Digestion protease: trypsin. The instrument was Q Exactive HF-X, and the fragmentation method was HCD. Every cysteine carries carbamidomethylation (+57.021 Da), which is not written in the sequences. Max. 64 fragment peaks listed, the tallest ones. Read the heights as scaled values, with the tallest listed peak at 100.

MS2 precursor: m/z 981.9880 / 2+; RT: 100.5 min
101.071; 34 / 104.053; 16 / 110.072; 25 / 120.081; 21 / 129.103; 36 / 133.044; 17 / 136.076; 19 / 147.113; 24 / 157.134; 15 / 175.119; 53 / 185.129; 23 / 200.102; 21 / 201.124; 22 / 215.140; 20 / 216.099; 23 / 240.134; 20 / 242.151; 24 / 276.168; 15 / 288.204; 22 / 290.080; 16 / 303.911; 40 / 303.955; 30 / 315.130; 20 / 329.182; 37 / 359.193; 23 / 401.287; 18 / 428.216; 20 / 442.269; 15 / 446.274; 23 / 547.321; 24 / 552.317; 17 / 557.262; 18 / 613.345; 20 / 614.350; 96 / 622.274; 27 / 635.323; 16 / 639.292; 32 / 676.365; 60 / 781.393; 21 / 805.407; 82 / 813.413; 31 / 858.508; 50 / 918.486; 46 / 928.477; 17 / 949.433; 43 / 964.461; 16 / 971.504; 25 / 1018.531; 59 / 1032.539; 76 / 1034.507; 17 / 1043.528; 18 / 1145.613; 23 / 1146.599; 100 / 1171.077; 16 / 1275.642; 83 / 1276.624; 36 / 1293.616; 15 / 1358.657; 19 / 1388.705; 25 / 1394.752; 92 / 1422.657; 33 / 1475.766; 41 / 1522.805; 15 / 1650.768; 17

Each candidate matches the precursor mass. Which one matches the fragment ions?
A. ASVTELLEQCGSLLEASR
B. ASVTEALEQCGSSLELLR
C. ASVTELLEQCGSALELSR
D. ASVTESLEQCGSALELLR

Option: D; peptide: ASVTESLEQCGSALELLR. Matched b and y ions by option: 4 for A, 5 for B, 4 for C and 10 for D.

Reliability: fairly high, 90%
Matched peaks: [(1146.599, "y10"), (1275.642, "y11"), (1018.531, "y9"), (175.119, "y1"), (858.508, "y8"), (1475.766, "y13"), (329.182, "internal GSAL"), (101.071, "Q immonium"), (1388.705, "y12"), (216.099, "internal GSA"), (359.193, "b4"), (288.204, "y2"), (240.134, "b3-H2O"), (557.262, "b6-H2O"), (401.287, "y3"), (133.044, "C(cam) immonium")]